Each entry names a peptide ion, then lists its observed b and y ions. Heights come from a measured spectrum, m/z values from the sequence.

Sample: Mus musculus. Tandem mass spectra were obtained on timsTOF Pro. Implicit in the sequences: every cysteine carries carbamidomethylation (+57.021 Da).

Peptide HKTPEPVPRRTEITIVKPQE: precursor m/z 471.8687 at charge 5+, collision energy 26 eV
297.156  0.254 b5^2
345.682  0.417 b6^2
367.209  0.353 b3
373.172  1.000 y3
501.267  0.127 y4
593.304  0.143 b5
600.335  0.163 y5
713.419  0.119 y6
814.467  0.179 y7

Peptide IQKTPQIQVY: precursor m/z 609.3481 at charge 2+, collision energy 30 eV
370.245  0.512 b3
409.208  0.342 y3
471.293  0.636 b4
522.292  0.135 y4
568.345  0.220 b5
650.351  0.133 y5
696.404  0.910 b6
747.404  0.757 y6
809.488  0.917 b7
848.451  0.317 y7
937.547  1.000 b8
976.546  0.719 y8
1036.615  0.128 b9
1104.605  0.112 y9

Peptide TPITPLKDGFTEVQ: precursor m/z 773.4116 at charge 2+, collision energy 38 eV
312.192  1.000 b3
413.239  0.597 b4
476.235  0.403 y4
510.292  0.831 b5
623.376  0.688 b6
751.471  0.649 b7
795.352  0.844 y7
866.498  0.442 b8
923.520  0.935 b9
1070.588  0.377 b10